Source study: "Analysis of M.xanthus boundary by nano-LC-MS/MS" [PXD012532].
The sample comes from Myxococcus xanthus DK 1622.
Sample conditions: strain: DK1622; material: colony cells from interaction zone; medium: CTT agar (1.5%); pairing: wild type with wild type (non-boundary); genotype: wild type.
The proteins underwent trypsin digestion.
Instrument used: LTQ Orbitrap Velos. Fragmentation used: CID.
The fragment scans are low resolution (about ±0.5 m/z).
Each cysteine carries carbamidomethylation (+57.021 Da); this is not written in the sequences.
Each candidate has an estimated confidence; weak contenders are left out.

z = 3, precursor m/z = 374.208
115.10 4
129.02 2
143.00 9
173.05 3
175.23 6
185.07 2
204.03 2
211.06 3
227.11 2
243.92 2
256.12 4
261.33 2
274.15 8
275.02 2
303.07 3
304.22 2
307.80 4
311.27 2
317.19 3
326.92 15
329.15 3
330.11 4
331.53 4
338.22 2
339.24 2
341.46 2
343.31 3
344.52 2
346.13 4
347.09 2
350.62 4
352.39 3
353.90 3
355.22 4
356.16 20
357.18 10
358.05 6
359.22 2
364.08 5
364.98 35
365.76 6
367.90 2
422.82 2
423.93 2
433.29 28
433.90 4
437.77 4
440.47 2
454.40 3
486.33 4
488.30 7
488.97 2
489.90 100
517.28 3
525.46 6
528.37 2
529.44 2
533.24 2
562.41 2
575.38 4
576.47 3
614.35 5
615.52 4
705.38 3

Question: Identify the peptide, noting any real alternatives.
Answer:
- AAIIEHPDVR [almost certain]

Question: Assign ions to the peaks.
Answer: y1+ +R = 175.23, y2+ +V = 274.15, y4+ +PD = 486.33, y7++ +IEH = 433.29, y8++ +I = 489.90, y8+++ = 326.92, b2+ +AA = 143.00, a2+ = 115.10

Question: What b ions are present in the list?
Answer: b2.

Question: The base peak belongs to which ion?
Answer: m/z 489.90 is labelled y8++, which refers to the last 8 residues (IIEHPDVR), charge 2+.

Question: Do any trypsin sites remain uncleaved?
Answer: No, none.

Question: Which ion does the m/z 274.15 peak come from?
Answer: It is y2+ at m/z 274.15: the last 2 residues (VR), charge 1+.